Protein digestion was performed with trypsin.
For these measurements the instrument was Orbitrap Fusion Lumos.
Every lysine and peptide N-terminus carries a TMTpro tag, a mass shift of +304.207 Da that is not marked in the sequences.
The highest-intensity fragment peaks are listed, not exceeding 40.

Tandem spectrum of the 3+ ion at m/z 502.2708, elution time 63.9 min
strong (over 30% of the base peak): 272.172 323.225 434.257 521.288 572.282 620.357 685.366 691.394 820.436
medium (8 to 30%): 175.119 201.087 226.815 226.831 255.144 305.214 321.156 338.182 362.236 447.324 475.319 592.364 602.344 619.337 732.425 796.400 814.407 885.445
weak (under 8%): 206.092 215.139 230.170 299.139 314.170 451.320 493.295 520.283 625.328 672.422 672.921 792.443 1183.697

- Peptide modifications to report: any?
  Negative.

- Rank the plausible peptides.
  ESVAELAYYR
Probability correct: 99%

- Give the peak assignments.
  175.12: y1
201.09: int AE
305.21: intact tag
314.17: int AEL
321.16: y2-NH3
338.18: y2
434.26: b1
493.30: a2
521.29: b2
572.28: y4
592.36: a3
602.34: b3-H2O
620.36: b3
685.37: y5
691.39: b4
792.44: a5
796.40: y6-H2O
814.41: y6
820.44: b5
885.45: y7

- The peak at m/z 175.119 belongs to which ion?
  Peak m/z 175.119 -> y1: the last residue (R), charge 1+.

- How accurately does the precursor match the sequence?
  The computed m/z is 502.2704; the error is therefore +0.8 ppm.